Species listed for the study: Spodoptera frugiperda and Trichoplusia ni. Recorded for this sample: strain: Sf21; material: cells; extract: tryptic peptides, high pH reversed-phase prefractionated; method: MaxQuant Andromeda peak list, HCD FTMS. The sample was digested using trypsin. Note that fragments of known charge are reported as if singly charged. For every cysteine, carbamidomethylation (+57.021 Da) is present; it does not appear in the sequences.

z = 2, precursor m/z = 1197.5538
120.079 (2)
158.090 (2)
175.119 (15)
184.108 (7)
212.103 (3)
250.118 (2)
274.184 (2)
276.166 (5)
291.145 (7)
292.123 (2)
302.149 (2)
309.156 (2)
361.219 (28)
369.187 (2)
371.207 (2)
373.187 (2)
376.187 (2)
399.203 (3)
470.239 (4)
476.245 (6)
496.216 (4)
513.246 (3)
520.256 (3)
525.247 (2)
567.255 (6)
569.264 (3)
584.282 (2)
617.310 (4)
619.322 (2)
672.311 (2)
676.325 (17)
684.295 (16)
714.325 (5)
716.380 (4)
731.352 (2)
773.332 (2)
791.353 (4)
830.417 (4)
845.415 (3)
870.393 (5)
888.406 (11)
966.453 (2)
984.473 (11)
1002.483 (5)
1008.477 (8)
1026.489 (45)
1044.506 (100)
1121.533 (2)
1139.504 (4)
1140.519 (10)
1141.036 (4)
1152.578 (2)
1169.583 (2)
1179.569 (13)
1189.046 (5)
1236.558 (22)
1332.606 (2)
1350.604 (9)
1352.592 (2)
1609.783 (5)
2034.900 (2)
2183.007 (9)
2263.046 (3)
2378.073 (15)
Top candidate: NPPGFAFVEFEDPRDAEDSVR
Reliability: 99%
Competing matches: none close
PTMs: none | Precursor mass error: +0.3 ppm | Bond coverage: 13 of 20 | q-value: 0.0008
Fragment assignments: 120.079 immonium F, 158.090 y1-NH3, 175.119 y1, 184.108 a2, 212.103 b2, 274.184 y2, 291.145 b3-H2O, 302.149 internal-PGF, 309.156 b3, 361.219 y3, 369.187 internal-DPR, 373.187 internal-PGFA, 376.187 internal-FVE, 399.203 internal-PPGF, 470.239 internal-PPGFA, 476.245 y4, 496.216 b5-NH3, 513.246 b5, 520.256 internal-PGFAF, 567.255 b6-NH3, 569.264 internal-PRDAE, 584.282 b6, 617.310 internal-PPGFAF, 619.322 internal-PGFAFV, 676.325 y6, 684.295 internal-PRDAED, 714.325 b7-NH3, 731.352 b7, 791.353 y7, 830.417 b8, 1026.489 y9-H2O, 1044.506 y9, 1189.046 p-NH3++, 1350.604 b12, 2183.007 y19, 2263.046 y20-NH3